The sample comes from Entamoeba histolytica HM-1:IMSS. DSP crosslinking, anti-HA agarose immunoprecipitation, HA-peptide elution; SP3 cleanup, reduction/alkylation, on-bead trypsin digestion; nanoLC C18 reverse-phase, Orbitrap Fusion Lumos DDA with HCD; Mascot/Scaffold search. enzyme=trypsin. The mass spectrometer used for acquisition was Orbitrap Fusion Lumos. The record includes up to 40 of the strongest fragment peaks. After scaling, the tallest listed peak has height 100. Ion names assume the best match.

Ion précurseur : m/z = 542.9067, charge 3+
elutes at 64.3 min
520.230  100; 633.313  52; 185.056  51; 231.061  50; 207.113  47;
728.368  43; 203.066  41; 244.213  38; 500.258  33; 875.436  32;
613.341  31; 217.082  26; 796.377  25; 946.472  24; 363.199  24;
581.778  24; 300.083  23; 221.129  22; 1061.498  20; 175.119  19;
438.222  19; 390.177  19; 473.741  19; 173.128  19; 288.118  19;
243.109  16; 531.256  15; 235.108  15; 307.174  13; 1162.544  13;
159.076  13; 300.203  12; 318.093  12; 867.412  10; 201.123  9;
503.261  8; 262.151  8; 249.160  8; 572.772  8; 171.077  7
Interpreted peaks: y(1) 175.12, y(2) 262.15, y(3) 363.20, y(4) 500.26, y(5) 613.34, y(5)++ 307.17, y(6) 728.37, y(7) 875.44, y(7)++ 438.22, y(8) 946.47, y(8)++ 473.74, y(9) 1061.50, y(9)++ 531.26, y(10) 1162.54, y(10)++ 581.78, b(2) 231.06, b(3) 318.09, y(10)-H2O++ 572.77, b(3)-H2O 300.08, a(2) 203.07, internal SF-CO 207.11, internal TD 217.08, internal SF 235.11, internal TDA 288.12
Peptide candidates:
1) DDSFTDAFDLHTSR (99%)
Error: +1.5 ppm | Share of listed intensity explained: 59% | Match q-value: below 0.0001 | Source protein: Uncharacterized protein (EHI_012340, C4LTM7) | Residues: 418-431 | Species: Entamoeba histolytica | Neutral mass: 1625.698 Da | Residues whose order the peaks leave open: none
Likely interfering peptide: NQFISTAAYLGQC[Carbamidomethyl]R, 3+, precursor 543.60. Ions: b(2) 243.11, b(3) 390.18, b(4) 503.26, y(4) 520.23, y(5) 633.31, y(6) 796.38, y(7) 867.41